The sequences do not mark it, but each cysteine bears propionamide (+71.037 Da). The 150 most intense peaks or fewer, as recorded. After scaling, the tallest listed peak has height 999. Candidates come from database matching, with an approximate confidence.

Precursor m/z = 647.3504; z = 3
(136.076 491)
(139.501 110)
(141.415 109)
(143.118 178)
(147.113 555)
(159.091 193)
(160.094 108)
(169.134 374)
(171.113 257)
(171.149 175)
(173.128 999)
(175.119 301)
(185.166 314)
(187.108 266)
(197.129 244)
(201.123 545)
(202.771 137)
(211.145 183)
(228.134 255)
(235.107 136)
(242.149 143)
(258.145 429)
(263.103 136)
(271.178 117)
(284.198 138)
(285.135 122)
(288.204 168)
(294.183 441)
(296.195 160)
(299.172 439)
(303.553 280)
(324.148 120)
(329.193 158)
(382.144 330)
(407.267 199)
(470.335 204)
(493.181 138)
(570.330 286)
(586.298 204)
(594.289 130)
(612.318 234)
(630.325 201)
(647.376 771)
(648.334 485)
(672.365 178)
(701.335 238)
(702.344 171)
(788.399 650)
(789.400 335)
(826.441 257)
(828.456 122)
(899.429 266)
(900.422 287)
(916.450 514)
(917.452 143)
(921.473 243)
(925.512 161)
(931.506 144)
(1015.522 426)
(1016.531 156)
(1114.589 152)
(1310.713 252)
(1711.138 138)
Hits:
1. SLGLQMPVVVQSMYIFK (confidence 99%)
Modified residues: none; Chemical formula: C90H146N20O23S2; Mass error: -0.9 ppm; Explained intensity: 61%; Cleavages seen: 11 of 16; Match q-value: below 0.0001; Protein: Phytanoyl-CoA dioxygenase domain-containing protein 1 (PHYHD1, Q0IIB1); Species: Bos taurus; Measured neutral mass: 1939.029 Da; Residues the ladder does not order: S1-L2, L4-M6, P7-V8, S12-M13
Peak assignments: 147.11 y1, 294.18 y2, 407.27 y3, 570.33 y4, 788.40 y6, 916.45 y7, 1015.52 y8, 1114.59 y9, 1310.71 y11, 201.12 b2, 258.15 b3, 630.33 b6, 826.44 b8, 925.51 b9, 899.43 y7-NH3, 612.32 b6-H2O, 173.13 a2, 143.12 int. LG-CO, 169.13 int. PV-CO, 171.11 int. LG, 197.13 int. PV, 228.13 int. VQ, 242.15 int. LQ, 284.20 int. LGL, 296.20 int. PVV, 299.17 int. GLQ, 382.14 int. SMY, 136.08 Imm-Y, 789.40 y6 iso1, 917.45 y7 iso1, 1016.53 y8 iso1

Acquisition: Taxon: Bos taurus. Sample conditions: strain: German Holstein; material: kidney cortex and medulla; medium: total mixed ration, 15% crude protein. Protease used: trypsin. The peptides were measured on Q Exactive HF.